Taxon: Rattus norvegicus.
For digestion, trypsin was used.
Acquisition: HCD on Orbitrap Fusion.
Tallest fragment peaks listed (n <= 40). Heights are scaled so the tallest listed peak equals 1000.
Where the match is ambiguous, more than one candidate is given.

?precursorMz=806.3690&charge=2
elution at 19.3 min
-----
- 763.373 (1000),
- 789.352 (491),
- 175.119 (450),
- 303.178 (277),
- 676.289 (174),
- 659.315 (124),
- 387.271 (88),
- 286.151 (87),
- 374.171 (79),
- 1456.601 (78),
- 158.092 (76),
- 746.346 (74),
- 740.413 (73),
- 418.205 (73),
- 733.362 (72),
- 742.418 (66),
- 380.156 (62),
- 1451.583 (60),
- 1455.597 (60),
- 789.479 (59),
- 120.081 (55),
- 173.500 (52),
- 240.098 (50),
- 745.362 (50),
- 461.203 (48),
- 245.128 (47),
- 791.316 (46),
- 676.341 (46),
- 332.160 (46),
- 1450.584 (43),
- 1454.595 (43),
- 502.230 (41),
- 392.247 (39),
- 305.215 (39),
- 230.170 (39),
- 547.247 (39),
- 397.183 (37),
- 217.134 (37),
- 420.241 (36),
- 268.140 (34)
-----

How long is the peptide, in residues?
Length: 10 residues.

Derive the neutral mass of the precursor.
Result 1610.723 Da; calc: (m/z − 1.00728) × 2.

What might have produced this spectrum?
[TMTpro]-SNWEDEEQDR
Conf.: fairly high

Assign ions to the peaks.
- y1-NH3, 158.09
- y1, 175.12
- whole tag, 305.22
- b1, 392.25
- y3, 418.21
- y4, 547.25
- y5, 676.29
- y6, 791.32

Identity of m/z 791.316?
The ion observed at m/z 791.316 is y6. It represents the last 6 residues (DEEQDR), charge 1+.

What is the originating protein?
DnaJ homolog subfamily B member 6 (Dnajb6, Q6AYU3), residues 307 to 316.

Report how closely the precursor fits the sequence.
The computed m/z is 806.3639; the error is therefore +6.3 ppm.